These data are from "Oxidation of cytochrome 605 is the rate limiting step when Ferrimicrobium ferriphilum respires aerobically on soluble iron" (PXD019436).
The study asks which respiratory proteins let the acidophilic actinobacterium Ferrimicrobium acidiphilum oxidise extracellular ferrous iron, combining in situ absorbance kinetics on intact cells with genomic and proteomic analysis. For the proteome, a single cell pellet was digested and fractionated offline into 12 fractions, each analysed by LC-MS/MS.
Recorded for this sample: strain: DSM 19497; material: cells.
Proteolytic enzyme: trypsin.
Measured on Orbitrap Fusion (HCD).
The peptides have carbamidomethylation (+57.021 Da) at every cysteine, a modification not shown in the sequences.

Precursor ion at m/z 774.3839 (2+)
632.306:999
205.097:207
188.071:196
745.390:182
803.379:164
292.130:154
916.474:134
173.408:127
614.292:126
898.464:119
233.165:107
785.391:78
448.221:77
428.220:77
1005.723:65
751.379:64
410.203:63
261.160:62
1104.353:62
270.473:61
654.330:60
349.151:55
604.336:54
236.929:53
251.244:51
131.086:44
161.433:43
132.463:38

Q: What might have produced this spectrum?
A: LFFTYMLPSVGSW (0.99)

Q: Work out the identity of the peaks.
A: 632.31 y6, 205.10 y1, 745.39 y7, 803.38 b6, 292.13 y2, 916.47 b7, 614.29 y6-18, 898.46 b7-18, 233.17 a2, 448.22 y4, 261.16 b2, 654.33 b5-18, 349.15 y3